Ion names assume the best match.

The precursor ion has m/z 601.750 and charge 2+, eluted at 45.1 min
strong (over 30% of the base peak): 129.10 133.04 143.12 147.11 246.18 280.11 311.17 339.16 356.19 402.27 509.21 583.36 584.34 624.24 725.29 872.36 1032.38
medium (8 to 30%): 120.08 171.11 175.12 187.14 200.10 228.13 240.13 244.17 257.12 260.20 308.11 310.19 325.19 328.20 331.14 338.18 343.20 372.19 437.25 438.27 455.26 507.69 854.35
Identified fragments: imm(C(cam)) at 133.04, y7 at 872.36, y6 at 725.29, y4 at 509.21, a2 at 143.12, y8 at 1032.38, y5 at 624.24, b2 at 171.11, imm(F) at 120.08, b3 at 331.14, y1 at 175.12, y8-H2O^2 at 507.69, y7-H2O at 854.35
Assignment: GLC[Carbamidomethyl]FTDSSC[Carbamidomethyl]R [0.99]
Modified residues: carbamidomethylation on C3 and carbamidomethylation on C9 | Explained intensity: 42% | Order not shown by the fragments: G1-L2, S7-C9

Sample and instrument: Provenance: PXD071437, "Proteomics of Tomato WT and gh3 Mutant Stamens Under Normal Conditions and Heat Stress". The analysed material came from Solanum lycopersicum. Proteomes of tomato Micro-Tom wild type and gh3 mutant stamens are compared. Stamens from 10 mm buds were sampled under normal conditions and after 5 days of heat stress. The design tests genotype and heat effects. Stamens ground, lysed in SDT buffer, FASP tryptic digestion, nano-UPLC coupled to Q Exactive Plus orbitrap mass spectrometer. Digested with trypsin.